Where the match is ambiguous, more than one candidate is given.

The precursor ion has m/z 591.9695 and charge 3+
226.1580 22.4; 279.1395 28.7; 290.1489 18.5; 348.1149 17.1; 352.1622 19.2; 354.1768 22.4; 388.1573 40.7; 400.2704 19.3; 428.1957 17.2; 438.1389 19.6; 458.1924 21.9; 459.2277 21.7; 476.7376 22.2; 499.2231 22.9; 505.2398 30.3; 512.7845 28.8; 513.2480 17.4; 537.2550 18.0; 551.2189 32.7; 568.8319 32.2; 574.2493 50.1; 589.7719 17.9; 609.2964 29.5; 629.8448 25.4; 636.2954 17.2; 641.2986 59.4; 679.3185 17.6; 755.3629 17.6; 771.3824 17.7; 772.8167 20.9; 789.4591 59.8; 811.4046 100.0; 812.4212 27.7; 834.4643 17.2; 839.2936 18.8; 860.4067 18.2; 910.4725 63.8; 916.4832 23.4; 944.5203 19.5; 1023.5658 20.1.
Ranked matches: {"[Formyl]-IMDYSLLVGIHDVDR": "90%"}
Modified residues: formylation on the N-terminus
Formula: C78H124N20O25S
Theoretical neutral mass: 1772.8767 Da
Error: +5.6 ppm
Backbone bonds with an ion: 8 of 14
From protein: Phosphatidylinositol 5-phosphate 4-kinase type-2 beta (PIP4K2B, P78356)
Neutral mass: 1772.887 Da
Peaks accounted for:
y2: 290.1489
y5: 641.2986
y7: 811.4046
y8: 910.4725
y9: 1023.5658
y10^2+: 568.8319
b3: 388.1573
b4: 551.2189
internal-HDV: 352.1622

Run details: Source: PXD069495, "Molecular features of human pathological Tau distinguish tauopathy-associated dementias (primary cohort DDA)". Material from Homo sapiens was analysed. The sample: material: cerebral cortex; clinical group: chronic traumatic encephalopathy; extract: sarkosyl-insoluble fraction. Protein cleavage by trypsin. The spectra were recorded on timsTOF Pro.